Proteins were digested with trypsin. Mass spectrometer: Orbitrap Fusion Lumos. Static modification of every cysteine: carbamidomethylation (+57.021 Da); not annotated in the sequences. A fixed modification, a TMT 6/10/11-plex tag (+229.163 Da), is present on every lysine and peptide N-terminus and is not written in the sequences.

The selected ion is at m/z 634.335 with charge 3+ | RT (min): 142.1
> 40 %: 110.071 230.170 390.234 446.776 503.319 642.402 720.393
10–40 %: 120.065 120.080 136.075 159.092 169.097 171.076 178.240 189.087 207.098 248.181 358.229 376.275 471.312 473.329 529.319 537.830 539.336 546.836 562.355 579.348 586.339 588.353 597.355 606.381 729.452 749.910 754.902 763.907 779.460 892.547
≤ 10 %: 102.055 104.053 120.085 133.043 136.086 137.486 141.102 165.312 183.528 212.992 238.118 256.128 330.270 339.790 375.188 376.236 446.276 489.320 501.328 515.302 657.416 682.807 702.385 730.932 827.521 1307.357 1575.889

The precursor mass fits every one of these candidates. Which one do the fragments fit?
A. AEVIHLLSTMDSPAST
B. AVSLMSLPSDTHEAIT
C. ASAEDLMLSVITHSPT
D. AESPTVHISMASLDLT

The answer is A, AEVIHLLSTMDSPAST.

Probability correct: 99%
Labelled peaks: y1 at 120.065, y2 at 207.098, y4 at 375.188, b3 at 529.319, b4 at 642.402, b5 at 779.460, b5²⁺ at 390.234, b6 at 892.547, b6²⁺ at 446.776, b7²⁺ at 503.319, b8²⁺ at 546.836, b9²⁺ at 597.355, b11²⁺ at 720.393, b12²⁺ at 763.907, y1-H2O at 102.055, y2-H2O at 189.087, b8-H2O²⁺ at 537.830, b9-H2O²⁺ at 588.353, b12-H2O²⁺ at 754.902, a3 at 501.328, int PA-CO at 141.102, int PA at 169.097, int SPA-H2O at 238.118, int SPA at 256.128, M immonium at 104.053, H immonium at 110.071, whole tag at 230.170